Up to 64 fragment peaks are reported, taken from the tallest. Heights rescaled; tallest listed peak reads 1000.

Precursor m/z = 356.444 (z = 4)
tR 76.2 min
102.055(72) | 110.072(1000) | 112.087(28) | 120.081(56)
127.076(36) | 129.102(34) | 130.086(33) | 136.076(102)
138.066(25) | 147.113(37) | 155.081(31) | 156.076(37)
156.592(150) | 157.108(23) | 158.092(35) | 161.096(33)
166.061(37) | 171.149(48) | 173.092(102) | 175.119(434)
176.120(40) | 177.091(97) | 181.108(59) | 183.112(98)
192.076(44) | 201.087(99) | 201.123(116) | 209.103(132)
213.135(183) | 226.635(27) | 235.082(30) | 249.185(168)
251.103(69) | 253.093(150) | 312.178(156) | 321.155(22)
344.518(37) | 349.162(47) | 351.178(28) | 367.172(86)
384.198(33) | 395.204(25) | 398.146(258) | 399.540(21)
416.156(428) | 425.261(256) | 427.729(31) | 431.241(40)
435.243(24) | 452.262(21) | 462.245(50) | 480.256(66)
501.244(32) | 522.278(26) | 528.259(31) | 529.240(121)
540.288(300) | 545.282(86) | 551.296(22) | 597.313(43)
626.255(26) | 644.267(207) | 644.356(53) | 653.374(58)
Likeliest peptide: AHGTIAEVVNHFK
Match probability: 0.99
Lower-ranked matches: none close
Molecular formula: C64H99N19O18; Calculated mass: 1421.7415 Da; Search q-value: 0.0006; Protein match: 1-acyl-sn-glycerol-3-phosphate acyltransferase (plsC, P26647); Residues: 124-136; Neutral mass: 1421.747 Da; Residues whose order the peaks leave open: A1-H2, G3-T4, E7-V8, H11-F12
Fragment ions:
102.055(72) "Imm-E" | 110.072(1000) "Imm-H" | 112.087(28) "none" | 120.081(56) "Imm-F"
127.076(36) "none" | 129.102(34) "y1-18" | 130.086(33) "y1-17" | 136.076(102) "none"
138.066(25) "none" | 147.113(37) "y1" | 155.081(31) "none" | 156.076(37) "none"
156.592(150) "none" | 157.108(23) "none" | 158.092(35) "none" | 161.096(33) "none"
166.061(37) "none" | 171.149(48) "none" | 173.092(102) "none" | 175.119(434) "none"
176.120(40) "none" | 177.091(97) "none" | 181.108(59) "a2" | 183.112(98) "none"
192.076(44) "none" | 201.087(99) "none" | 201.123(116) "none" | 209.103(132) "b2"
213.135(183) "none" | 226.635(27) "none" | 235.082(30) "none" | 249.185(168) "none"
251.103(69) "none" | 253.093(150) "none" | 312.178(156) "none" | 321.155(22) "none"
344.518(37) "none" | 349.162(47) "b4-18" | 351.178(28) "VNH internal" | 367.172(86) "b4"
384.198(33) "none" | 395.204(25) "none" | 398.146(258) "none" | 399.540(21) "none"
416.156(428) "none" | 425.261(256) "none" | 427.729(31) "y7-18(2+)" | 431.241(40) "y3"
435.243(24) "none" | 452.262(21) "a5" | 462.245(50) "b5-18" | 480.256(66) "b5"
501.244(32) "none" | 522.278(26) "none" | 528.259(31) "y4-17" | 529.240(121) "none"
540.288(300) "none" | 545.282(86) "y4" | 551.296(22) "b6" | 597.313(43) "none"
626.255(26) "none" | 644.267(207) "none" | 644.356(53) "y5" | 653.374(58) "none"

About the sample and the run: Experimental condition: material: cell-free expression reaction (PURE system); time: 16 h at 37 °C; extract: tryptic digest. Proteins were cut into peptides with trypsin. The data come from Q Exactive.